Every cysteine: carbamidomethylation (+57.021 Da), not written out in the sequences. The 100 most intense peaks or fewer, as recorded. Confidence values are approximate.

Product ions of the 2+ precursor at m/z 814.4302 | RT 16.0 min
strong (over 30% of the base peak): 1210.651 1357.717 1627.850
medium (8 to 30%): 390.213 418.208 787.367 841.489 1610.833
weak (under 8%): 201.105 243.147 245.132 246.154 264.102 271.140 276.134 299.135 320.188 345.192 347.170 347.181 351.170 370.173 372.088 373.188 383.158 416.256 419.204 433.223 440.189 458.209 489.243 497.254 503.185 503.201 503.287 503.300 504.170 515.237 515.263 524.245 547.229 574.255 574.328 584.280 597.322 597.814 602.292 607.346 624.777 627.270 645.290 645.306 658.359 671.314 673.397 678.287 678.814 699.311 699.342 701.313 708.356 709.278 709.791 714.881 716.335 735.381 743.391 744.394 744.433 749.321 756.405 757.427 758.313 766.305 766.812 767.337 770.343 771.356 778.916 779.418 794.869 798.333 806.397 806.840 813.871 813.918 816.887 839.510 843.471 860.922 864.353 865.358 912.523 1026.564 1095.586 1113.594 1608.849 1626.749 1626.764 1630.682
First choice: AAGAFPSNAPAVASAAVR
Estimated confidence: secure, 99%
Modified residues: none
Calculated monoisotopic mass: 1626.8478 Da
Mass error: -1.2 ppm
Share of listed intensity explained: 80%
Backbone bonds with an ion: 14 of 17
Precursor neutral mass: 1626.846 Da
Termini: one end was not made by the enzyme
Residues the ladder does not order: A15-R18
Annotated peaks: y4 at 416.256, y5 at 503.287, y6 at 574.328, y7 at 673.397, y8 at 744.433, y9 at 841.489, y10 at 912.523, y11 at 1026.564, y12 at 1113.594, y13 at 1210.651, y14 at 1357.717, y15^2 at 714.881, y16^2 at 743.391, y17^2 at 778.916, b4 at 271.140, b5 at 418.208, b6 at 515.263, b7 at 602.292, b8 at 716.335, b9 at 787.367, y12-18 at 1095.586, y13-17^2 at 597.322, b6-18 at 497.254, b7-18 at 584.280, b8-17 at 699.311, b9-17 at 770.343, a5 at 390.213, parent at 1627.850, internal GAF at 276.134, internal PSN at 299.135, internal AGAF at 347.170, internal PSNA at 370.173, internal GAFP at 373.188, y17^2 13C at 779.418

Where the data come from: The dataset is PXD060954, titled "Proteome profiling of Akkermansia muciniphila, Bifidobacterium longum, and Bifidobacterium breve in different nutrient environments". The sample was obtained from Akkermansia muciniphila ATCC BAA-835. The sample: strain: ATCC BAA-835; treatment: monoculture; medium: BHI base medium; material: cell pellet; time: 24 h. The protease here was trypsin. Mass spectrometer used: timsTOF Pro.